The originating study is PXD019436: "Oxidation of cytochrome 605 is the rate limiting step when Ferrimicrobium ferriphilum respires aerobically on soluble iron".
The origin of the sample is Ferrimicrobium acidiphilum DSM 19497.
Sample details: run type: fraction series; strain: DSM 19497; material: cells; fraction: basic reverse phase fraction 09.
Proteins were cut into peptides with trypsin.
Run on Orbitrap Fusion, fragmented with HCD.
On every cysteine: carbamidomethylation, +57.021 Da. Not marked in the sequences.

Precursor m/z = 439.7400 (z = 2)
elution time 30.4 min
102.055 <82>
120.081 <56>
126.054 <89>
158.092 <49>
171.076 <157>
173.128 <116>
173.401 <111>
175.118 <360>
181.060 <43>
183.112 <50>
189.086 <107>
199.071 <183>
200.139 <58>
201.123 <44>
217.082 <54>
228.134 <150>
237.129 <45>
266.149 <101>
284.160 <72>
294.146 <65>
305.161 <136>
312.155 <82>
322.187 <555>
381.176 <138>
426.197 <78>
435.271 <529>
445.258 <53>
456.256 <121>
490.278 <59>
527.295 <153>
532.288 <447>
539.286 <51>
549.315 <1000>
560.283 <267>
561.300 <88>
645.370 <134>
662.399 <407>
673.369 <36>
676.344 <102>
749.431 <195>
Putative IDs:
  ESLNLFR (0.99)
Mods: none | Calculated mass: 877.4658 Da | Error: -0.4 ppm | Matched intensity: 74% | Protein match: Dihydroorotase (pyrC, A0A0D8FVS4) | Location: 235-241 | Taxon: Ferrimicrobium acidiphilum | Neutral mass: 877.465 Da | Order taken from the database: none
Identified fragments:
* 549.315 = y4
* 322.187 = y2
* 435.271 = y3
* 532.288 = y4-NH3
* 662.399 = y5
* 175.118 = y1
* 749.431 = y6
* 199.071 = b2-H2O
* 228.134 = int(LN)
* 305.161 = y2-NH3
* 645.370 = y5-NH3
* 173.128 = int(SL-CO)
* 189.086 = a2
* 102.055 = a1
* 312.155 = b3-H2O
* 426.197 = b4-H2O
* 200.139 = int(LN-CO)
* 120.081 = imm. F
* 217.082 = b2
* 539.286 = b5-H2O
* 183.112 = int(SL-H2O)
* 158.092 = y1-NH3
* 201.123 = int(SL)